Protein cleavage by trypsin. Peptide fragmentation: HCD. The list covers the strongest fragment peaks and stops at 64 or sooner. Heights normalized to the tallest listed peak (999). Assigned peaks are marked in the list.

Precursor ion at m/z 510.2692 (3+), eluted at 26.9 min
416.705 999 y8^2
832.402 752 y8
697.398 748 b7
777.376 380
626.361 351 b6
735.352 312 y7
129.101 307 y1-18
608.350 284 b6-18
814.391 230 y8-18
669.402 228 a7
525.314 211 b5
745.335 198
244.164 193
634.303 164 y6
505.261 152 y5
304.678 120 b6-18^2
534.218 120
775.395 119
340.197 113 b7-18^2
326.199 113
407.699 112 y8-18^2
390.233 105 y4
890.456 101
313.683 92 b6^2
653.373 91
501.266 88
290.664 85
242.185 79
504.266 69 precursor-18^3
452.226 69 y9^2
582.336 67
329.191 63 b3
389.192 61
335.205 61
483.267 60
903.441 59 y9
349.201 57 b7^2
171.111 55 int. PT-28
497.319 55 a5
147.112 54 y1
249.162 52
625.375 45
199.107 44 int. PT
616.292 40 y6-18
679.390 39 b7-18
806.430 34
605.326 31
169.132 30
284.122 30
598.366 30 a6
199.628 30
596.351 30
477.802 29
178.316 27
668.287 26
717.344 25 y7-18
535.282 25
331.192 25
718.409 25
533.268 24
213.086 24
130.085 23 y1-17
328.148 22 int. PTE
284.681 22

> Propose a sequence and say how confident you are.
TRAPVTAPTEN[Deamidated]GSVK (confident, 99%)

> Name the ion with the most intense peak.
m/z 416.705 represents y8^2, namely the last 8 residues (PTENGSVK), charge 2+.

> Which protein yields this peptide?
Uncharacterized protein (AAT19DRAFT_14581, A0A2T0A882, Rhodotorula toruloides), residues 834 to 848 (shared; other genes: 1).

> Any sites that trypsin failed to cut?
Count: 1. Location: after R2.